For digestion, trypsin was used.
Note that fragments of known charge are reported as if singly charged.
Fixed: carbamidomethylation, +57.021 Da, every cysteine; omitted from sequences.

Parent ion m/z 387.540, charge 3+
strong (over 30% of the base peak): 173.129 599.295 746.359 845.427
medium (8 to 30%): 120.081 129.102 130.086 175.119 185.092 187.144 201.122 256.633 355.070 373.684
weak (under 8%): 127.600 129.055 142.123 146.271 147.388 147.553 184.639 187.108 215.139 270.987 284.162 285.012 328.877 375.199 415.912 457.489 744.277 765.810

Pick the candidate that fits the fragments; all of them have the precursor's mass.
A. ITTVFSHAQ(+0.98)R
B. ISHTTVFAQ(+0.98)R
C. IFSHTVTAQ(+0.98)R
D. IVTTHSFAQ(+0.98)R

Choice A (ITTVFSHAQ(+0.98)R). Count of matched b and y ions: 8 for A, 3 for B, 2 for C and 4 for D.

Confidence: 98%
Fragment matches: y6 at 746.359 | TV-28 internal at 173.129 | y5 at 599.295 | y7 at 845.427 | y1 at 175.119 | a2 at 187.144 | y4^2+ at 256.633 | TV internal at 201.122 | y6^2+ at 373.684 | imm(F) at 120.081 | y3 at 375.199 | b2 at 215.139